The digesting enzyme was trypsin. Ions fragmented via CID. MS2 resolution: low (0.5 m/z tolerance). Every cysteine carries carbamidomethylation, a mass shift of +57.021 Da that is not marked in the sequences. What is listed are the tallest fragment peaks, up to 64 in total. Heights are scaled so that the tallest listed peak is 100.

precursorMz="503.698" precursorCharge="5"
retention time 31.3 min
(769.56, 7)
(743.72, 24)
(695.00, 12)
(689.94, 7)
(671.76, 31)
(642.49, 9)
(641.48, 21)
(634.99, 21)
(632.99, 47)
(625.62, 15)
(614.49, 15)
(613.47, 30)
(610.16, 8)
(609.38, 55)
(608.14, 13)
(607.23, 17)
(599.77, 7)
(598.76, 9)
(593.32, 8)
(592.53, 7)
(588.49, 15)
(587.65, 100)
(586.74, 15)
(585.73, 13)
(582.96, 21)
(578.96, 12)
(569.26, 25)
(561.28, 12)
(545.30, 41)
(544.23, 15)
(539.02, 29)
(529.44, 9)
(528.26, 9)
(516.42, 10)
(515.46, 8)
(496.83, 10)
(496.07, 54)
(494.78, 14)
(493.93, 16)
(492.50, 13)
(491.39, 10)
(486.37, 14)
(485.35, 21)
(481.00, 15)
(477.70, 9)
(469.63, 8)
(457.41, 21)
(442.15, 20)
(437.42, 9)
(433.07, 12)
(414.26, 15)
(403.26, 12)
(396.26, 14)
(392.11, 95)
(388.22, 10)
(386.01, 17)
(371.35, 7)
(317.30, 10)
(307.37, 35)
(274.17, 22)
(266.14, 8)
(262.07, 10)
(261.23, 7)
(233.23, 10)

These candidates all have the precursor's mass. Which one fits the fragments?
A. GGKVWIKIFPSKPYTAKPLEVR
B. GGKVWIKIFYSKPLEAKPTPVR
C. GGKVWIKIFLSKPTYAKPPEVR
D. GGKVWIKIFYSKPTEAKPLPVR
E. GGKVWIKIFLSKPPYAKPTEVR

Answer: A

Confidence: high, 99%
Fragment matches: y2 at 274.17, y5++ at 307.37, y6++ at 371.35, y3 at 403.26, y13+++ at 496.07, b9++ at 515.46, y4 at 516.42, b5 at 528.26, y14+++ at 545.30, y10++ at 587.65, y5 at 613.47, y5 isotope at 614.49, b6 at 641.48, b6 isotope at 642.49, b12++ at 671.76, y12++ at 695.00, y13++ at 743.72, b7 at 769.56